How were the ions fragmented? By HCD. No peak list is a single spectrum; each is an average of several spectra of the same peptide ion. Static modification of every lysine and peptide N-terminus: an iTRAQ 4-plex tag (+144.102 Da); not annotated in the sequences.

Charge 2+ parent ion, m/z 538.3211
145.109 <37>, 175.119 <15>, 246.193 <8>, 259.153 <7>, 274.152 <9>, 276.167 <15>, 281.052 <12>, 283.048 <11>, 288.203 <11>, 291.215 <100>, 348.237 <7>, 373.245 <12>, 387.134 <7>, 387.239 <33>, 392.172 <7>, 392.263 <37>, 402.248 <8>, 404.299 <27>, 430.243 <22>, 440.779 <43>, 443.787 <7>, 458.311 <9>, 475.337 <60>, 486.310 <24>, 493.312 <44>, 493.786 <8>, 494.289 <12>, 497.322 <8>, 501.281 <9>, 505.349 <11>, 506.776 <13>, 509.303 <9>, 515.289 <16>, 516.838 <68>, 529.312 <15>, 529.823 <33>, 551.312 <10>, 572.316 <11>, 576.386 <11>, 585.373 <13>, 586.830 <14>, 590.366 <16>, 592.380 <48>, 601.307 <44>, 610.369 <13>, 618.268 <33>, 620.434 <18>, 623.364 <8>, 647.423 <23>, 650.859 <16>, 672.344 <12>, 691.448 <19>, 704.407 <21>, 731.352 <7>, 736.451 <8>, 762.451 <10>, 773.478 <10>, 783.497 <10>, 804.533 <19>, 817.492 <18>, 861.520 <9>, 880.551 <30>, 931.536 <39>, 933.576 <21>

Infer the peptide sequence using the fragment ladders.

At charge 2+, a precursor m/z of 538.3211 gives a neutral mass of 1074.628 Da.

Reading the y ions from the C-terminus, with water plus a proton (19.018) as the start:
y1 291.215: +272.197 = K(+144.10)
y2 404.299: +113.084 = L/I
y3 475.337: +71.038 = A
y4 590.366: +115.029 = D
y5 704.407: +114.041 = N
y6 817.492: +113.085 = L/I
From the end of the y ladder to the whole peptide (MH+): 258.14 = N with the terminal +144.10

b ions read from the N-terminal end; the starting point is a proton (1.007):
b1 259.153: +258.146 = N with the terminal +144.10
b? 601.307: +342.154 = a gap (residues unknown)
b? 672.344: +71.037 = A
From the end of the b ladder to the whole peptide (MH+, less water): 385.28 = possibly K(+144.10) + L/I

So the match is NLNDALK, and its mass works out to 1074.628 Da. The masses do not tell L from I, so that choice is not read from the ladders.

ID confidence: 99%
Interpreted peaks: 291.215 is y1 | 404.299 is y2 | 475.337 is y3 | 590.366 is y4 | 704.407 is y5 | 817.492 is y6 | 259.153 is b1 | 601.307 is b4 | 672.344 is b5 | 458.311 is y3-NH3 | 529.312 is parent-H2O 2+ | 145.109 is whole tag